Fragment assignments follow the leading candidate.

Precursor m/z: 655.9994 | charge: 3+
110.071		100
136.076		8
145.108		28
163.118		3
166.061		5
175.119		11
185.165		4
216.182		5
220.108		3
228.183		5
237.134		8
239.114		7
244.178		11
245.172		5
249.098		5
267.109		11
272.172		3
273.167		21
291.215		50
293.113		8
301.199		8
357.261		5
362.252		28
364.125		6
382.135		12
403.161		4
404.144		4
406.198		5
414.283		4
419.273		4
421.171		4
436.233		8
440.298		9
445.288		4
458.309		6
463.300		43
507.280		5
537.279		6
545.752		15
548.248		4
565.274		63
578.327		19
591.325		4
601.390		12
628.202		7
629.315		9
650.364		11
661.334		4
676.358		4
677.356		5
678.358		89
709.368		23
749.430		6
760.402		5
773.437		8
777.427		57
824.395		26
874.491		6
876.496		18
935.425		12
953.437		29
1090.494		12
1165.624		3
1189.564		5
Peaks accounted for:
110.071: imm H
678.358: b4
565.274: b3
777.427: b5
291.215: y1
463.300: y3
953.437: y7
362.252: y2
145.108: whole tag
824.395: y6
709.368: y5
273.167: b1
578.327: y4
876.496: b6
545.752: y8^2
1090.494: y8
935.425: y7-18
382.135: int HED
650.364: a4
267.109: int HE
629.315: b9^2
293.113: int YE
136.076: imm Y
237.134: int VH
436.233: b2
239.114: int HE-28
749.430: a5
537.279: a3
364.125: int HED-18
406.198: int YEL
507.280: b7^2
245.172: a1
249.098: int HE-18
760.402: b5-17
1189.564: y9
548.248: b3-17
661.334: b4-17
445.288: y3-18
Possible peptides:
1. [iTRAQ4plex]-QYELVVHEDMDTAK[iTRAQ4plex]: 0.99
Mods: an iTRAQ 4-plex tag on the N-terminus and an iTRAQ 4-plex tag on K14; Theoretical neutral mass: 1964.9757 Da; Share of listed intensity explained: 84%; Backbone bonds with an ion: 13 of 13; From protein: NADPH--cytochrome P450 reductase (Por, P37040); Position in protein: 244-257; Organism: Mus musculus; Precursor neutral mass: 1964.976 Da; Order not shown by the fragments: none

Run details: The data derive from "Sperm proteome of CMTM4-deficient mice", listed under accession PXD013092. Organism: Mus musculus. Conditions of this sample: material: sperm; itraq mix: Cmtm4 knockout and wild type. The digest was prepared with trypsin. Instrument: Q Exactive.